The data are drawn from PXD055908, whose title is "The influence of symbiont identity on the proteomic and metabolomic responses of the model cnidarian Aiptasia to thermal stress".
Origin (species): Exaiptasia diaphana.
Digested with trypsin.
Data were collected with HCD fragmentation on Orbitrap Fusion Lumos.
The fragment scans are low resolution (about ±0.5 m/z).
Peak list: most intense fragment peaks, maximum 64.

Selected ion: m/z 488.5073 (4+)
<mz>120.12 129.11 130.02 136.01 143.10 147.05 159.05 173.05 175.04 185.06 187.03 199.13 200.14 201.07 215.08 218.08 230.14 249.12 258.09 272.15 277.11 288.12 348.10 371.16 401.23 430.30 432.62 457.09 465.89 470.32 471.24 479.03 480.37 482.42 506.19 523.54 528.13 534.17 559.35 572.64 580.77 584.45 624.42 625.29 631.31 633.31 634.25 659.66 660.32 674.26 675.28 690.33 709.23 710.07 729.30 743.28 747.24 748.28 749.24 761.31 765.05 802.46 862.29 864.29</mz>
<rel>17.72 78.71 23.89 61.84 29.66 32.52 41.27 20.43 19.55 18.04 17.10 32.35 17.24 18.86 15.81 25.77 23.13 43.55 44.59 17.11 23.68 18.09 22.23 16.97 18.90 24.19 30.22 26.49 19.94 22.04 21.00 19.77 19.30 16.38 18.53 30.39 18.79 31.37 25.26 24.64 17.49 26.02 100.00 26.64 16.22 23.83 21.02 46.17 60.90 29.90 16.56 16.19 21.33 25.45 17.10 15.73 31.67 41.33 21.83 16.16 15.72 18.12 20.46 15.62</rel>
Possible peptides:
* YLAE[+57.0215]VASDDEKKDVIAK (fair)
* [+57.0215]-YLAEVASDDEKKDVIAK (speculative)
From protein: 14-3-3 domain-containing protein (A0A913XGI1)
Marked peaks, taking the likeliest candidate:
129.11	y1-H2O+
136.01	immonium Y
147.05	y1+
201.07	y2-NH3+
218.08	y2+
249.12	a2+
277.11	b2+
348.10	b3+
430.30	y4+
465.89	y8++
523.54	y9++
534.17	b4+
580.77	y10++
624.42	y11++
633.31	b5+
660.32	y12++
709.23	y13++
761.31	b13++